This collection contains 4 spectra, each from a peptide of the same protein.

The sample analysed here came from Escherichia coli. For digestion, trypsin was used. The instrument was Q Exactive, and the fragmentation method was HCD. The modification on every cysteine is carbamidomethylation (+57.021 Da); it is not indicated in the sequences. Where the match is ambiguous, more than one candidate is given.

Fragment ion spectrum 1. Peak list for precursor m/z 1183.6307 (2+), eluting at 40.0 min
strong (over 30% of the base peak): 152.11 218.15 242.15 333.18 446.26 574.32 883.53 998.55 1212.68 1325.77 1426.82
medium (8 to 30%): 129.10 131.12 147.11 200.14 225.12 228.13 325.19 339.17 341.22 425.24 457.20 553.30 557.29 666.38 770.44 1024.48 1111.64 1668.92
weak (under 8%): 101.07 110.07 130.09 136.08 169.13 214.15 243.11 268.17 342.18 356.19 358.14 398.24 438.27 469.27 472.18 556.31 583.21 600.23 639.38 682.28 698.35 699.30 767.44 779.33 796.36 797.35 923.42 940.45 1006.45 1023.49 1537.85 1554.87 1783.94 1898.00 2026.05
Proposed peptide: IQVGANDNQTITIDLK[+68.0262]QIDAK [confident]
Ion assignments: [(101.07, "imm Q"), (129.10, "y1-H2O"), (130.09, "y1-NH3"), (147.11, "y1"), (200.14, "y2-H2O"), (214.15, "a2"), (218.15, "y2"), (225.12, "b2-NH3"), (228.13, "int(QV)"), (242.15, "b2"), (243.11, "int(NQ)"), (325.19, "int(K[+68.0262]Q)"), (333.18, "y3"), (341.22, "b3"), (342.18, "int(VGAN)"), (356.19, "int(QVGA)"), (358.14, "int(DNQ)"), (398.24, "b4"), (425.24, "int(DLK[+68.0262])"), (438.27, "int(LK[+68.0262]Q)"), (446.26, "y4"), (469.27, "b5"), (472.18, "int(NDNQ)"), (553.30, "int(DLK[+68.0262]Q)"), (556.31, "y5-H2O"), (557.29, "y5-NH3"), (574.32, "y5"), (698.35, "b7"), (770.44, "y6"), (883.53, "y7"), (923.42, "b9-NH3"), (940.45, "b9"), (998.55, "y8"), (1023.49, "b10-H2O"), (1024.48, "b10-NH3"), (1111.64, "y9"), (1212.68, "y10"), (1325.77, "y11"), (1426.82, "y12"), (1537.85, "y13-NH3"), (1554.87, "y13"), (1668.92, "y14"), (1783.94, "y15"), (1898.00, "y16"), (2026.05, "y18")]

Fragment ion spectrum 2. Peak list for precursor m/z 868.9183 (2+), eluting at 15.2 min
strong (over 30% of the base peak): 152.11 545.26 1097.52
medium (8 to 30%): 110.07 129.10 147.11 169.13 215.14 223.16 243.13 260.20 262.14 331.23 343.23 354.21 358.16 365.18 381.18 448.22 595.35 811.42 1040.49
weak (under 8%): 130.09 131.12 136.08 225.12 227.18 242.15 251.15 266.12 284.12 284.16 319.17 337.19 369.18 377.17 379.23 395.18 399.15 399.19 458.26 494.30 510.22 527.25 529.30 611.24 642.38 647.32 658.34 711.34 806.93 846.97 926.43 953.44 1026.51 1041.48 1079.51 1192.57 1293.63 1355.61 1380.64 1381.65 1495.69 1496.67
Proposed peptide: LQDSK[+68.0262]GNDTDTYALK [confident]
Ion assignments: [(129.10, "y1-H2O"), (130.09, "y1-NH3"), (136.08, "imm Y"), (147.11, "y1"), (225.12, "b2-NH3"), (242.15, "b2"), (260.20, "y2"), (331.23, "y3"), (381.18, "int(DSK[+68.0262]-H2O)"), (399.19, "int(DSK[+68.0262])"), (494.30, "y4"), (527.25, "int(QDSK[+68.0262])"), (595.35, "y5"), (647.32, "y11²⁺"), (811.42, "y7"), (926.43, "b8"), (1040.49, "y9"), (1079.51, "y10-H2O"), (1097.52, "y10"), (1293.63, "y11"), (1380.64, "y12"), (1381.65, "y12 13C"), (1495.69, "y13")]

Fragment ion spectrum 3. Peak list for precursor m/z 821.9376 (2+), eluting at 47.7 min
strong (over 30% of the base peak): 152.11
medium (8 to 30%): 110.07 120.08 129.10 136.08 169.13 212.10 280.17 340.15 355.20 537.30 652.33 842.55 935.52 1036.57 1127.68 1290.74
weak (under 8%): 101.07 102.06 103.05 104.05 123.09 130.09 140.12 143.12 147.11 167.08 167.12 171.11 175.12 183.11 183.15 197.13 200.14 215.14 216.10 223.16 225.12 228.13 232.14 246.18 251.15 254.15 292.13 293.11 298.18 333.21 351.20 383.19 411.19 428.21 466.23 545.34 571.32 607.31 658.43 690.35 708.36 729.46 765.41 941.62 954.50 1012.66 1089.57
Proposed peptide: [-17.0265]-QIDAK[+68.0262]TLGLDGFSVK [confident]
Ion assignments: [(101.07, "imm Q"), (120.08, "imm F"), (129.10, "y1-H2O"), (130.09, "y1-NH3"), (147.11, "y1"), (197.13, "a2"), (225.12, "b2"), (246.18, "y2"), (292.13, "int(GFS)"), (333.21, "y3"), (340.15, "b3"), (383.19, "a4"), (411.19, "b4"), (537.30, "y5"), (607.31, "b5"), (652.33, "y6"), (690.35, "b6-H2O"), (708.36, "b6"), (765.41, "y7"), (935.52, "y9"), (1036.57, "y10")]

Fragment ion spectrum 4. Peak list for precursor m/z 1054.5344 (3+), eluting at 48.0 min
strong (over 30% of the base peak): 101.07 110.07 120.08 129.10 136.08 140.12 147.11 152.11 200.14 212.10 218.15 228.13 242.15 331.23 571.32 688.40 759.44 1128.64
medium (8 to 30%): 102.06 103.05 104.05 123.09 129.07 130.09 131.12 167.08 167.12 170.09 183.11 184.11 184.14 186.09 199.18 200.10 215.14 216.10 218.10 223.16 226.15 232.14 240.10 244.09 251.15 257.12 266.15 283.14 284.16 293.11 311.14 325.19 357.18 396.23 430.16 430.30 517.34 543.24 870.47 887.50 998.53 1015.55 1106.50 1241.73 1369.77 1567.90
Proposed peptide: IQDADYATEVSNMSK[+68.0262]AQIIQQAGNSVLAK [confident]
Ion assignments: [(101.07, "imm Q"), (102.06, "imm E"), (104.05, "imm M"), (129.10, "y1-H2O"), (130.09, "y1-NH3"), (136.08, "imm Y"), (147.11, "y1"), (200.14, "y2-H2O"), (218.15, "y2"), (242.15, "b2"), (257.12, "int(QAG)"), (331.23, "y3"), (357.18, "b3"), (396.23, "int(K[+68.0262]AQ)"), (430.16, "int(QDAD)"), (430.30, "y4"), (517.34, "y5"), (543.24, "b5"), (688.40, "y7"), (759.44, "y8"), (870.47, "y9-NH3"), (887.50, "y9"), (998.53, "y10-NH3"), (1015.55, "y10"), (1106.50, "b10"), (1128.64, "y11"), (1241.73, "y12"), (1369.77, "y13")]

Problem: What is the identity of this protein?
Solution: Flagellin (fliC, P04949).

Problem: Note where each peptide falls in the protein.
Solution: IQVGANDNQTITIDLKQIDAK (146-166), QIDAKTLGLDGFSVK (162-176), LQDSKGNDTDTYALK (307-321), IQDADYATEVSNMSKAQIIQQAGNSVLAK (456-484).

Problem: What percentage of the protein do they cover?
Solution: They account for 75 of the protein's 498 residues (15%).